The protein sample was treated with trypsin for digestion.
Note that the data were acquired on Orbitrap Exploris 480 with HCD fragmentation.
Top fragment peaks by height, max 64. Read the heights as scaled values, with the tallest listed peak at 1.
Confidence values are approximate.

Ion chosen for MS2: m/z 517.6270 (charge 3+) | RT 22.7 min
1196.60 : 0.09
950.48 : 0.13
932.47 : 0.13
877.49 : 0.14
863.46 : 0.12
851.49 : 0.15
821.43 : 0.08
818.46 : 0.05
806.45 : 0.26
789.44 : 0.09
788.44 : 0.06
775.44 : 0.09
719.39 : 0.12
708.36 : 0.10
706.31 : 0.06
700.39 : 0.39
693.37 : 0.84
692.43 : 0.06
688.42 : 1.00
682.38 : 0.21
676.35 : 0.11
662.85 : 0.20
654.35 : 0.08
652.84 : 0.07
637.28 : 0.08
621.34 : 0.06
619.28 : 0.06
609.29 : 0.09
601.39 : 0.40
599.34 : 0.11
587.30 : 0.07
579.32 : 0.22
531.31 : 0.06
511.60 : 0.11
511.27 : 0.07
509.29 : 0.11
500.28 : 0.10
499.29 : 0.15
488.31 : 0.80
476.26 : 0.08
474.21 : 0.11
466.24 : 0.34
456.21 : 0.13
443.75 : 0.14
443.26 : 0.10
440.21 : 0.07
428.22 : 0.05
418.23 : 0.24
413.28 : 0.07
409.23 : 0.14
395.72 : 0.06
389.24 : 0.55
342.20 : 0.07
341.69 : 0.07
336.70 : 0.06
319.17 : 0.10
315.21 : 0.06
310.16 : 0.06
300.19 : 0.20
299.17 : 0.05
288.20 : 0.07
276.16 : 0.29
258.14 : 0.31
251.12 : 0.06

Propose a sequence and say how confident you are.
LLKEDTYSIVLEK (almost certain)

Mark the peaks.
y2-H2O at 258.14; y2 at 276.16; int. SIV at 300.19; b6-H2O²⁺ at 341.69; int. VLE at 342.20; y3 at 389.24; int. SIVL at 413.28; y4 at 488.31; b5 at 599.34; y5 at 601.39; y11²⁺ at 662.85; b6-H2O at 682.38; y6 at 688.42; b6 at 700.39; y12²⁺ at 719.39; y7 at 851.49; b7 at 863.46; b8-H2O at 932.47; b8 at 950.48; y10 at 1196.60

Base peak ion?
The peak at m/z 688.42 is y6: the last 6 residues (SIVLEK), charge 1+.

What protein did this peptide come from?
tRNA-cytidine(32) 2-sulfurtransferase (ttcA, Q1CZQ8), residues 95 to 107.